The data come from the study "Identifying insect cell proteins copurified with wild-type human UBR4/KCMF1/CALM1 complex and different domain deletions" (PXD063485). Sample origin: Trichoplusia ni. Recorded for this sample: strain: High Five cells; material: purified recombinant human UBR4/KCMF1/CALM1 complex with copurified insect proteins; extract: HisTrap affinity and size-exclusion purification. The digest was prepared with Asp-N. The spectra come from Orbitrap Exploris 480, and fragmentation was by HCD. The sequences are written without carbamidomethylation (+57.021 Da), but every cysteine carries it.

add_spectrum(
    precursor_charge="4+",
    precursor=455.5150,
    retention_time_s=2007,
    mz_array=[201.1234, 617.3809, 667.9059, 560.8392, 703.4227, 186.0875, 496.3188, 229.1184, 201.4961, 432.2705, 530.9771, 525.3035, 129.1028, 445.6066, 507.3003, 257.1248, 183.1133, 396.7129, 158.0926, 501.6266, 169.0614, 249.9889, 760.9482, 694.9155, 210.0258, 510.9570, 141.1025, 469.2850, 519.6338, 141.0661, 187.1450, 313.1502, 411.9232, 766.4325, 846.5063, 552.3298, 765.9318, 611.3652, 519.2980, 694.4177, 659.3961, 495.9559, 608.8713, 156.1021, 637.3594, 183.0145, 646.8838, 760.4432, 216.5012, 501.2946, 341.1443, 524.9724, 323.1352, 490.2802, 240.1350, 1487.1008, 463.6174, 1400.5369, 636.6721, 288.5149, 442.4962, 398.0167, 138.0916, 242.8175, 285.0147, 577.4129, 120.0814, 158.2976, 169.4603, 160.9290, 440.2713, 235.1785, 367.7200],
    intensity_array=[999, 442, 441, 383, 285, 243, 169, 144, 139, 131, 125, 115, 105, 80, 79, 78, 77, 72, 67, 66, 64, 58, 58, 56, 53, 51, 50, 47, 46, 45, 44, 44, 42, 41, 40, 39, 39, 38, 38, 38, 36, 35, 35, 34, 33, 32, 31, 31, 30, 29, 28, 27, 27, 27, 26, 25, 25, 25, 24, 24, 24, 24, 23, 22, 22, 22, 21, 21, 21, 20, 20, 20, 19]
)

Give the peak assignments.
- 158.09: internal-AN-CO
- 186.09: internal-AN
- 201.12: a2
- 229.12: b2
- 257.12: internal-ANA
- 288.51: y7^3
- 411.92: y10^3
- 432.27: y7^2
- 445.61: y11^3
- 469.29: y12^3
- 496.32: y8^2
- 507.30: y13^3
- 530.98: y14^3
- 552.33: y9-NH3^2
- 560.84: y9^2
- 608.87: y10-NH3^2
- 617.38: y10^2
- 659.40: y11-NH3^2
- 667.91: y11^2
- 694.42: y12-H2O^2
- 694.92: y12-NH3^2
- 703.42: y12^2
- 760.44: y13^2
- 846.51: y7-NH3

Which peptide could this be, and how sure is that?
* DLANATIEKPKHGRRL	high

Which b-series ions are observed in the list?
b2.